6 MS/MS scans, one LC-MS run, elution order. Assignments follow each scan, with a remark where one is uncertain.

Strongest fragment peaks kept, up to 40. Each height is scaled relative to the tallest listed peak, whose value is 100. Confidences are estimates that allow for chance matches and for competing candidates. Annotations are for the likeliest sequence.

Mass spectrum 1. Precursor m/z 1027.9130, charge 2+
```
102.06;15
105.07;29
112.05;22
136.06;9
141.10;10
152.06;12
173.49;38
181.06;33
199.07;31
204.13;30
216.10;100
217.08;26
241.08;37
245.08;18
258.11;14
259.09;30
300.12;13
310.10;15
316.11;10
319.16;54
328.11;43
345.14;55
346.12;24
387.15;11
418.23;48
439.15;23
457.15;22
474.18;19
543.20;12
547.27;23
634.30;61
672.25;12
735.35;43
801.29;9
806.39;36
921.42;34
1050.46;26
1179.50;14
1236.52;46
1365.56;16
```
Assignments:
- y1, 204.13
- y2, 319.16
- y3, 418.23
- y4, 547.27
- y5, 634.30
- y6, 735.35
- y7, 806.39
- y8, 921.42
- y9, 1050.46
- y10, 1179.50
- y11, 1236.52
- y12, 1365.56
- b2, 216.10
- b3, 345.14
- b4, 474.18
- b2-NH3, 199.07
- b3-NH3, 328.11
- b4-NH3, 457.15
- b5-H2O, 543.20
- b6-H2O, 672.25
- b7-H2O, 801.29
- internal-ES, 217.08
- internal-EE-H2O, 241.08
- internal-ED, 245.08
- internal-QE, 258.11
- internal-EE, 259.09
- internal-EEG, 316.11
- internal-EES, 346.12
- internal-QEE, 387.15
- immonium E, 102.06
Possible sequences:
1. SQEESEEGEEDATSEVDK[Carbamidomethyl]: moderate

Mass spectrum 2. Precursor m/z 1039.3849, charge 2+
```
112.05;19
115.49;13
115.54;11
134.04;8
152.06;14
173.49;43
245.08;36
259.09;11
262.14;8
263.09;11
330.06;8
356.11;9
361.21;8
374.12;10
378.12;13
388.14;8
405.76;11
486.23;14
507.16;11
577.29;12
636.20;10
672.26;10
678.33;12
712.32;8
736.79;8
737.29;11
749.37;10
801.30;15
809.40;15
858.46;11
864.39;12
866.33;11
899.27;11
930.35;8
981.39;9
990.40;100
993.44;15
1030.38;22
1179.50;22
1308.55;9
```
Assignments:
- y2, 262.14
- y3, 361.21
- y5, 577.29
- y6, 678.33
- y7, 749.37
- y8, 864.39
- y9, 993.44
- y11, 1179.50
- y12, 1308.55
- b7, 899.27
- p-H3PO4++, 990.40
- p-H2O++, 1030.38
- internal-ED, 245.08
- internal-EE, 259.09
- internal-EED-H2O, 356.11
- internal-EED, 374.12
Possible sequences:
1. S[Phospho]QEESEEGEEDATSEVDK: moderate
2. SQEES[Phospho]EEGEEDATSEVDK: very weak
The peaks do not settle the modification site.

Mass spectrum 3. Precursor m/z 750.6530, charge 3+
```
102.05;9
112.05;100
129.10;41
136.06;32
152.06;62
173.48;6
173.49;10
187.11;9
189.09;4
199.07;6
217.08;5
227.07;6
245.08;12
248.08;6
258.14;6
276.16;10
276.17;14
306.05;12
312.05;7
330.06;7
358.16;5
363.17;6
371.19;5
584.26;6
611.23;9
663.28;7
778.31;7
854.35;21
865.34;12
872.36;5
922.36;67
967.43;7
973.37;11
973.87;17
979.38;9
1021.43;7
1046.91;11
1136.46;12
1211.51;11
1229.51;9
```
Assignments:
- y2, 276.16
- y5, 663.28
- y6, 778.31
- y7, 865.34
- y8, 922.36
- y9, 1021.43
- y10, 1136.46
- b2, 217.08
- b7, 872.36
- b10, 1229.51
- y1-H2O, 129.10
- y2-H2O, 258.14
- b2-H2O, 199.07
- b7-H2O, 854.35
- b8-H2O, 967.43
- b10-H2O, 1211.51
- b17-NH3++, 979.38
- a1, 102.05
- a2, 189.09
- internal-IED, 358.16
- internal-PEIED, 584.26
Possible sequences:
1. ESEDK[Carbamidomethyl]PEIEDVGSDEEEEK: weak
2. ESE[Carbamidomethyl]DKPEIEDVGSDEEEEK: very weak
3. ESEDKPE[Carbamidomethyl]IEDVGSDEEEEK: very weak
4. ESED[Carbamidomethyl]KPEIEDVGSDEEEEK: very weak
The peaks do not settle the modification site.

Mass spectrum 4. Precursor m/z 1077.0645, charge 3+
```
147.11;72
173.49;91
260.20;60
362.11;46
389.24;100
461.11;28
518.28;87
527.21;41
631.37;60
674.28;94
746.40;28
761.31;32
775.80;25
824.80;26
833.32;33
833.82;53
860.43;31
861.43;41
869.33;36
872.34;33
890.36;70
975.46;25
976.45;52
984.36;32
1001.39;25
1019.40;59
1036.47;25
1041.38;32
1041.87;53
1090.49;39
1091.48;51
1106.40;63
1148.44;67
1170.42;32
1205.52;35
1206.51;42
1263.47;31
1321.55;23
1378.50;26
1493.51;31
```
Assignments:
- y1, 147.11
- y2, 260.20
- y3, 389.24
- y4, 518.28
- y5, 631.37
- y6, 746.40
- y7, 860.43
- y8, 975.46
- y9, 1090.49
- y10, 1205.52
- y13++, 775.80
- y14++, 833.32
- y18++, 1041.38
- y20++, 1170.42
- b4, 527.21
- b5, 674.28
- b6, 761.31
- b7, 890.36
- b8, 1019.40
- b9, 1148.44
- b10, 1263.47
- b11, 1378.50
- b12, 1493.51
- y14-NH3++, 824.80
- b7-H2O, 872.34
- b8-H2O, 1001.39
- internal-DDDD, 461.11
- y14++ isotope, 833.82
- y18++ isotope, 1041.87
- y10 isotope, 1206.51
Possible sequences:
1. YTFDFSEEEDDDADDDDDDN[Deamidated]NDLEELK: weak
2. YTFDFSEEEDDDADDDDDDNN[Deamidated]DLEELK: weak
The peaks do not settle the modification site.

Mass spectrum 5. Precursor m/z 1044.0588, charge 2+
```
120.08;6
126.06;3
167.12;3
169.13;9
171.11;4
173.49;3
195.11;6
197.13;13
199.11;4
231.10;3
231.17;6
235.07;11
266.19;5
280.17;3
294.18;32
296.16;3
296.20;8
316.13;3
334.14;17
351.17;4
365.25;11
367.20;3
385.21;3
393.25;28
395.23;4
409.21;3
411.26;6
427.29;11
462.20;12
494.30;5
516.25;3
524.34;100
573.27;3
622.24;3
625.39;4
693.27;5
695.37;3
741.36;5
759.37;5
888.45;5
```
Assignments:
- y2, 231.17
- y4, 427.29
- y5, 524.34
- y6, 625.39
- b2, 235.07
- b3, 334.14
- b4, 462.20
- b7, 759.37
- b3-H2O, 316.13
- b7-CH4SO, 695.37
- b7-H2O, 741.36
- internal-PP-CO, 167.12
- internal-PV-CO, 169.13
- internal-LG, 171.11
- internal-PP, 195.11
- internal-PV, 197.13
- internal-PT, 199.11
- internal-PPV, 294.18
- internal-TPP, 296.16
- internal-PVV, 296.20
- internal-PTVS, 385.21
- internal-PPVV, 393.25
- internal-TPPV, 395.23
- immonium F, 120.08
Possible sequences:
1. M[Oxidation]SVQPTVSLGGFEITPPVVL: strong

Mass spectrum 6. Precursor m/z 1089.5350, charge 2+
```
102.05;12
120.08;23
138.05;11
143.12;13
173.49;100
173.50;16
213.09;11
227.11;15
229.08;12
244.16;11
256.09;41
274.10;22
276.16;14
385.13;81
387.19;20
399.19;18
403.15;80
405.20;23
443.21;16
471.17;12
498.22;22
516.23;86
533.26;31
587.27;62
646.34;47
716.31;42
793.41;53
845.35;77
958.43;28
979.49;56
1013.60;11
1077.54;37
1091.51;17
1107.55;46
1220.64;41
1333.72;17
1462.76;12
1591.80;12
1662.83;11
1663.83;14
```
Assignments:
- y2, 276.16
- y3, 405.20
- y4, 533.26
- y5, 646.34
- y6, 793.41
- y7, 979.49
- y8, 1107.55
- y10, 1333.72
- y11, 1462.76
- y12, 1591.80
- y13, 1662.83
- b2, 274.10
- b3, 403.15
- b4, 516.23
- b5, 587.27
- b6, 716.31
- b7, 845.35
- b8, 958.43
- y3-H2O, 387.19
- b2-H2O, 256.09
- b3-H2O, 385.13
- b4-H2O, 498.22
- internal-ELAE, 443.21
- immonium E, 102.05
- immonium F, 120.08
- y13 isotope, 1663.83
Possible sequences:
1. [Carbamidomethyl]-DTELAEELLQWFLQEEK: moderate

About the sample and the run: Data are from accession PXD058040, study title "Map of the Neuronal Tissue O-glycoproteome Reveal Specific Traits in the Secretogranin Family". The sample was sourced from Homo sapiens. Sample conditions: strain: SH-SY5Y; material: conditioned culture medium (secretome); genotype: wild type; medium: serum-free RPMI. Enzyme: trypsin. Instrument: Orbitrap Fusion, HCD.